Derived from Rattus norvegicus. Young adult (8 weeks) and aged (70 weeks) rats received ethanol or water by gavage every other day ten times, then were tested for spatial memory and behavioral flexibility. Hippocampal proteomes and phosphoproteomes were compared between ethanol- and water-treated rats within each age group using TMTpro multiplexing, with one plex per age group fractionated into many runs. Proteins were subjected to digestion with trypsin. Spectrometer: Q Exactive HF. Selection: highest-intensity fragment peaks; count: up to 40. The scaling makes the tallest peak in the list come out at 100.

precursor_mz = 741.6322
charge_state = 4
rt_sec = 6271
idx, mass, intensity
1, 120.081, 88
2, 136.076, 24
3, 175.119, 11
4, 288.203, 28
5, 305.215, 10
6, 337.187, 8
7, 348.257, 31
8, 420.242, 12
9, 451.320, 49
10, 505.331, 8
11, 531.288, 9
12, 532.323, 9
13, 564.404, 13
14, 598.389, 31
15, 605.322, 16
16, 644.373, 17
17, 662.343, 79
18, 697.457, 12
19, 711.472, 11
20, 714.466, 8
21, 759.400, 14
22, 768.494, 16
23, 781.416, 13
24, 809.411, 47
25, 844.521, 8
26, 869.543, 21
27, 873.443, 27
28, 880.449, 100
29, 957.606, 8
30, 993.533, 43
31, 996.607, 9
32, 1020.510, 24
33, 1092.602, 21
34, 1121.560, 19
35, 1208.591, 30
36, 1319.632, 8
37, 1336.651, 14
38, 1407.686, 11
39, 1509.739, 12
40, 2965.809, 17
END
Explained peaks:
| m/z | ion |
|---|---|
| 880.449 | b6 |
| 120.081 | immonium F |
| 662.343 | b4 |
| 809.411 | b5 |
| 993.533 | b7 |
| 1208.591 | y10 |
| 288.203 | y2 |
| 873.443 | y7 |
| 1020.510 | y8 |
| 136.076 | immonium Y |
| 1092.602 | b8 |
| 1121.560 | y9 |
| 644.373 | y5 |
| 605.322 | b3 |
| 1336.651 | y11 |
| 759.400 | y6 |
| 781.416 | a5 |
| 420.242 | b1 |
| 1407.686 | y12 |
| 175.119 | y1 |
| 305.215 | intact tag |
| 531.288 | y4 |
| 1319.632 | y11-NH3 |
Call: [TMTpro]-N[Deamidated]GQGFALVYSITAQSTFNDLQDLR [0.99]
Mods: a TMTpro tag on the N-terminus and deamidation on N1
Theoretical neutral mass: 2962.4997 Da
Precursor error: -0.0 ppm
Matched intensity: 71%
Bond coverage: 18 of 23
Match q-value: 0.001
Measured neutral mass: 2962.500 Da
Order not shown by the fragments: G2-Q3, Y9-T12, Q21-D22